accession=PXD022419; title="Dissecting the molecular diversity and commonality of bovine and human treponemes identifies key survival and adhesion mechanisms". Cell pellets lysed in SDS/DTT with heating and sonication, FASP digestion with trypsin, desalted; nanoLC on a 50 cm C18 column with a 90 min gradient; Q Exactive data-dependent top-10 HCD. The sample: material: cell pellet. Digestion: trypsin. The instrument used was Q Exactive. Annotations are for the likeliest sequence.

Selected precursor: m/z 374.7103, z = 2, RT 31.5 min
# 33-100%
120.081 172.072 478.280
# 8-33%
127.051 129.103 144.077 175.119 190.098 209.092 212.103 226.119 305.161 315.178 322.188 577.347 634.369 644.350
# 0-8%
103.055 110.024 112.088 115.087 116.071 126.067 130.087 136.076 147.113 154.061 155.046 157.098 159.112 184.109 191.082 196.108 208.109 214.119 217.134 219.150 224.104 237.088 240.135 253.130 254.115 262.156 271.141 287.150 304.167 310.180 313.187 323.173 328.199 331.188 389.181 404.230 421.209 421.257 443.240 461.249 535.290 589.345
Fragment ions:
ion	m/z
y1 +R	175.119
y2 +F	322.188
y3 +V	421.257
y4 +G	478.280
y5 +V	577.347
y6 +G	634.369
b2 +NG	172.072
b3 +V	271.141
y2-NH3	305.161
y3-NH3	404.230
y4-NH3	461.249
b2-H2O	154.061
b2-NH3	155.046
b3-H2O	253.130
b3-NH3	254.115
a2	144.077
int. GV-CO	129.103
int. GV	157.098
int. GVG	214.119
int. GVF	304.167
int. GVGV	313.187
imm. R-NH3	112.088
imm. F	120.081
Top hit: NGVGVFR
ID confidence: firm, 99%
Could also be: none
Chemical formula: C33H53N11O9; Bond coverage: 6 of 6